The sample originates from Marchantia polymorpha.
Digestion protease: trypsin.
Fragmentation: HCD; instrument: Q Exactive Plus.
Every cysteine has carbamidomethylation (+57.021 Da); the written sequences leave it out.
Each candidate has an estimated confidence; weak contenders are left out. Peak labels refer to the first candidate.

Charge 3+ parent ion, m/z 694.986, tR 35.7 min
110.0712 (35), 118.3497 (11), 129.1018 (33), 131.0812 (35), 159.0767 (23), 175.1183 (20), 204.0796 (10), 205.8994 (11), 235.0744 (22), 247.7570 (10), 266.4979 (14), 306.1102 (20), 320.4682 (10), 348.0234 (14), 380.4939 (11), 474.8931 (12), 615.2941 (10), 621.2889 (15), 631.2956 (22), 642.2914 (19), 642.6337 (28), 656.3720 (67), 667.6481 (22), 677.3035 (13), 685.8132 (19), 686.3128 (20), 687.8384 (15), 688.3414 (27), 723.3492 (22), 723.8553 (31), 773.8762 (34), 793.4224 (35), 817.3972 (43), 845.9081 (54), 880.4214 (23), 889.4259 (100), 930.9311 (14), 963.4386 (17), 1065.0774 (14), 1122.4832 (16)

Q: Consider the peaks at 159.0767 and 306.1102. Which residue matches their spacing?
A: The gap amounts to 147.0335; the matching residue is methionine (M) with oxidation at residue mass 147.0354.

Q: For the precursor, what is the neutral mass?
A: 2081.936 Da, i.e. (m/z − 1.00728) × 3.

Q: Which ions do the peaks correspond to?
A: y1 +R = 175.12; y6 = 656.37; y7 +H = 793.42; y11++ = 631.30; y12++ +L = 687.84; y13++ +A = 723.35; y14++ +T = 773.88; y15++ +S = 817.40; y16++ +G = 845.91; y17++ +S = 889.43; y18+++ +M(ox) = 642.29; b2 +SA = 159.08; b3 +M(ox) = 306.11; y17-H2O++ = 880.42; a2 = 131.08; M(ox)S internal = 235.07; imm. H = 110.07; y13++ isotope = 723.86

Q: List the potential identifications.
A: SAM(ox)SGSTALDESHHPLSSPR
Posterior probability: 0.99